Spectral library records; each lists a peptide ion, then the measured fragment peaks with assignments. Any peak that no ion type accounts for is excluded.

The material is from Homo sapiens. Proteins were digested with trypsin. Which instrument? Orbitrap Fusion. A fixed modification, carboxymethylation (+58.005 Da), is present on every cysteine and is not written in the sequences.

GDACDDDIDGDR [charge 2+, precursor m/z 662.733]
145.06 5 a(2)
173.05 16 b(2)
175.12 15 y(1)
216.10 6 a(3)
244.09 29 b(3)
347.17 44 y(3)
348.08 7 internal DAC
377.11 5 a(4)
392.08 4 internal CDD
405.11 6 b(4)
462.19 50 y(4)
507.10 5 internal CDDD
541.19 9 y(9)++
575.28 37 y(5)
653.72 4 precursor-H2O++
690.30 35 y(6)
805.33 50 y(7)
920.36 100 y(8)
1081.37 67 y(9)
1152.41 14 y(10)
Conf.: 0.99